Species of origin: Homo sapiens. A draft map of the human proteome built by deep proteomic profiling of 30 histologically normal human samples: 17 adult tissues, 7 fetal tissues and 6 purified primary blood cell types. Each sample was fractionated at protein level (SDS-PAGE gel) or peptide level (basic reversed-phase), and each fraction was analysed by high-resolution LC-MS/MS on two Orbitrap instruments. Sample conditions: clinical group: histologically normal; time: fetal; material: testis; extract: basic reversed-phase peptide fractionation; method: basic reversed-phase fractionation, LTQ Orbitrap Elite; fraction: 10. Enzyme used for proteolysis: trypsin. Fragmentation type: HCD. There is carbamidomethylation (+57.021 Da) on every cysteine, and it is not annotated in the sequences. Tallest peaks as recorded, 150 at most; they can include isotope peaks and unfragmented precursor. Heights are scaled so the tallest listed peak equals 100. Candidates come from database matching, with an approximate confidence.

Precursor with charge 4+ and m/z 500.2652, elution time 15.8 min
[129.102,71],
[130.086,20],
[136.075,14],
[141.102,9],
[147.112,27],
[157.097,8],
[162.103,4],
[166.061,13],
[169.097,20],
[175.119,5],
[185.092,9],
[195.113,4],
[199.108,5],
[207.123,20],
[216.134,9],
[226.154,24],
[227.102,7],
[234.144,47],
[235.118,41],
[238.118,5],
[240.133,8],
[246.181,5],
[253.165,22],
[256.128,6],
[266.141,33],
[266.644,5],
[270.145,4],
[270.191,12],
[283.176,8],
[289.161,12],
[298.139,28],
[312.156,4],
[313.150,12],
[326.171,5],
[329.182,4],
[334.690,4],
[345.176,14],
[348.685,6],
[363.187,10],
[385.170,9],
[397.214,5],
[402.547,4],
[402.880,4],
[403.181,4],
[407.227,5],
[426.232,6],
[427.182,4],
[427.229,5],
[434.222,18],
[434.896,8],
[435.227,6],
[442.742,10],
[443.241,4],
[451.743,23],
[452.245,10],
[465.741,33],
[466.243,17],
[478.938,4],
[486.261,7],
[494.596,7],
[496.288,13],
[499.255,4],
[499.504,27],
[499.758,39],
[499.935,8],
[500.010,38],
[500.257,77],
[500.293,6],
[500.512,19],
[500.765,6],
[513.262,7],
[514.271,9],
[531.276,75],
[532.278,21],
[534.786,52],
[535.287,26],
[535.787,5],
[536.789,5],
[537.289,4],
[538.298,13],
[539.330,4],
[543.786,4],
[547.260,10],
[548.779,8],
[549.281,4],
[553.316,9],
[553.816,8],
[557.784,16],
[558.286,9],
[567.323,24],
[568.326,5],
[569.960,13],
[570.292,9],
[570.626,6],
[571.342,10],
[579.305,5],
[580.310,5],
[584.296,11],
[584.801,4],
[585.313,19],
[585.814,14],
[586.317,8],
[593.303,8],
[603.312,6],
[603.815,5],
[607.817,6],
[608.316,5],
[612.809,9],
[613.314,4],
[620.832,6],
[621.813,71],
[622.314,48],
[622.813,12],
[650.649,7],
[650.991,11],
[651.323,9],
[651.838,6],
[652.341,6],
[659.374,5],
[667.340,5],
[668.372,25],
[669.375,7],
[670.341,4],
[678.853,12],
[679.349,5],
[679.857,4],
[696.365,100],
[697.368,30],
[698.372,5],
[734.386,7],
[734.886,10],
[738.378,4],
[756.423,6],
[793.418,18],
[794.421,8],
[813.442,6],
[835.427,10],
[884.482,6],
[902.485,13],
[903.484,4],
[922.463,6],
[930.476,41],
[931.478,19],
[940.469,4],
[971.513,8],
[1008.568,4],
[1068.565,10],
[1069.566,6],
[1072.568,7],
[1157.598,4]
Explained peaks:
147.11 → y1 +K
234.14 → y2 +S
363.19 → y3 +E
434.22 → y4 +A
531.28 → y5 +P
266.14 → y5(2+)
659.37 → y6 +K
756.42 → y7 +P
813.44 → y8 +G
407.23 → y8(2+)
884.48 → y9 +A
442.74 → y9(2+)
971.51 → y10 +S
486.26 → y10(2+)
1068.57 → y11 +P
534.79 → y11(2+)
603.31 → y12(2+) +H
402.55 → y12(3+)
651.84 → y13(2+) +P
434.90 → y13(3+)
270.19 → b2 +LR
496.29 → b4 +PE
567.32 → b5 +A
696.37 → b6 +Q[Deamidated]
348.69 → b6(2+)
793.42 → b7 +P
397.21 → b7(2+)
930.48 → b8 +H
465.74 → b8(2+)
514.27 → b9(2+) +P
557.78 → b10(2+) +S
593.30 → b11(2+) +A
621.81 → b12(2+) +G
670.34 → b13(2+) +P
734.39 → b14(2+) +K
129.10 → y1-H2O
130.09 → y1-NH3
216.13 → y2-H2O
345.18 → y3-H2O
513.26 → y5-H2O
253.17 → b2-NH3
175.12 → b3-H2O(2+)
240.13 → b4-NH3(2+)
548.78 → b10-H2O(2+)
584.30 → b11-H2O(2+)
612.81 → b12-H2O(2+)
539.33 → a5
668.37 → a6
902.49 → a8
141.10 → int PA-CO
157.10 → int PS-CO
169.10 → int PA
185.09 → int PS
199.11 → int PE-CO
207.12 → int PH-CO
226.15 → int PK
227.10 → int PE
235.12 → int PH
238.12 → int PSA-H2O
256.13 → int PSA
283.18 → int GPK
298.14 → int PEA
313.15 → int PSAG
385.17 → int PAES
427.18 → int PEAQ[Deamidated]
538.30 → int PSAGPK
547.26 → int PHPSAG
266.64 → y5(2+)+i
402.88 → y12(3+)+i
435.23 → y13(3+)+i
443.24 → y9(2+)+i
466.24 → b8(2+)+i
532.28 → y5+i
535.29 → y11(2+)+i
535.79 → y11(2+)+2i
549.28 → b10-H2O(2+)+i
558.29 → b10(2+)+i
568.33 → b5+i
584.80 → b11-H2O(2+)+i
603.82 → y12(2+)+i
613.31 → b12-H2O(2+)+i
622.31 → b12(2+)+i
622.81 → b12(2+)+2i
652.34 → y13(2+)+i
669.38 → a6+i
697.37 → b6+i
698.37 → b6+2i
734.89 → b14(2+)+i
794.42 → b7+i
903.48 → a8+i
931.48 → b8+i
1069.57 → y11+i
Candidate: LRPEAQ[Deamidated]PHPSAGPKPAESK
ID confidence: 99%
Competing matches: -
Mods: deamidation on Q6
Elemental formula: C87H140N26O28
Error: -0.7 ppm
Share of listed intensity explained: 71%
Species: Homo sapiens
Precursor neutral mass: 1997.032 Da
Residues whose order the peaks leave open: L1-R2, P3-E4
Probable second peptide in the scan: KEAPPM[Oxidation]EKPEVVK [z=3] - y2 246.18, b3 329.18, b4 426.23, y5 571.34, y9 1072.57